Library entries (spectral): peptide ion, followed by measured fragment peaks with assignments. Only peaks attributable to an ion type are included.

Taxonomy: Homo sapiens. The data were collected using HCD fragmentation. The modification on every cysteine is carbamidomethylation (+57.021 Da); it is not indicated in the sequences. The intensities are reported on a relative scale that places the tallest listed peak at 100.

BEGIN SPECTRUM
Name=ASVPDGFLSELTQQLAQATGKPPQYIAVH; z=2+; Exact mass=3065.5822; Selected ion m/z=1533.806
"Peak m/z","RelativeIntensity [%]","Ion"
"156.077","22","y1+"
"255.145","8","y2+"
"326.181","18","y3+"
"439.264","5","y4+"
"530.257","7","internal-PDGFL"
"599.313","6","internal-PPQYI"
"602.326","7","y5+"
"670.359","6","internal-PPQYIA"
"827.433","5","y7+"
"924.492","100","y8+"
"1052.575","5","y9+"
"1109.618","14","y10+"
"1210.658","12","y11+"
"1217.597","7","b12+"
"1281.701","11","y12+"
"1299.197","19","y24++"
"1396.714","9","y26-NH3++"
"1405.223","18","y26++"
"1409.739","8","y13+"
"1455.704","5","b14-H2O+"
"1473.726","5","b14+"
"1480.765","16","y14+"
"1489.757","13","y28-NH3++"
"1524.775","16","p-H2O++"
"1525.305","22","p-NH3++"
"2143.124","6","b21+"
END SPECTRUM
Match probability: 99%